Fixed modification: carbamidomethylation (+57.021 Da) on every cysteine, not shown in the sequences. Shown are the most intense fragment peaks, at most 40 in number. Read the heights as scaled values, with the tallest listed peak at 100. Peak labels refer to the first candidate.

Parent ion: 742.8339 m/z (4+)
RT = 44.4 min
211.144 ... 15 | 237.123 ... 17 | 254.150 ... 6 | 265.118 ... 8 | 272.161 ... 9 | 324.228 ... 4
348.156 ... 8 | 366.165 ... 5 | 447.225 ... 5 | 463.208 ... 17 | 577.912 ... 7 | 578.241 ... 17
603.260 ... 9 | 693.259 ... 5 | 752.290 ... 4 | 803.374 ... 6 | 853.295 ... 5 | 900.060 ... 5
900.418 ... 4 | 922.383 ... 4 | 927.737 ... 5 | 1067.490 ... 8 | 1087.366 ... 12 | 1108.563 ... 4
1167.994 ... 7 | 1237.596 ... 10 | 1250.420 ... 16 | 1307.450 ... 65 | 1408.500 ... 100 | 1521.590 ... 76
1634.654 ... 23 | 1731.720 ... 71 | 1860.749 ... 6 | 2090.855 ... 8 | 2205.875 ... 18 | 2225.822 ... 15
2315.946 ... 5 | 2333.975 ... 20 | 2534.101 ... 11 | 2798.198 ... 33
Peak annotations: y3 = 463.208, y4 = 578.241, y5 = 693.259, y6 = 853.295, y8 = 1087.366, y9 = 1250.420, y10 = 1307.450, y11 = 1408.500, y12 = 1521.590, y13 = 1634.654, y14 = 1731.720, y14+++ = 577.912, y15 = 1860.749, y17 = 2090.855, y18 = 2205.875, y19 = 2333.975, y21 = 2534.101, y23 = 2798.198, b3 = 272.161, b10 = 1108.563, b11 = 1237.596, y12-H2O++ = 752.290, y15-NH3++ = 922.383, y19-H2O = 2315.946, b3-H2O = 254.150, int(PL) = 211.144, int(TY-CO) = 237.123, int(TY) = 265.118, int(PLL) = 324.228, int(TYT-H2O) = 348.156, int(TYT) = 366.165
Candidates:
1. AVTYTVKDTEEPLLTGYD[Dehydrated]HCDDCQR (85%)
Share of listed intensity explained: 91%
Taxon: Sordaria macrospora
Order taken from the database: A1-V2, T5-V6, T9-E10, D18-H19, C23-R25

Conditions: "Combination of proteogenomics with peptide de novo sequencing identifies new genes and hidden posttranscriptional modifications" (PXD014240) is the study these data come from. Sample: Sordaria macrospora. Recorded for this sample: strain: R19027 (wild type); genotype: wild type; genome: PRJNA391581; material: mycelium; time: 7 days; medium: BMM liquid medium; method: trypsin digestion, pH 8. Proteins were subjected to digestion with trypsin.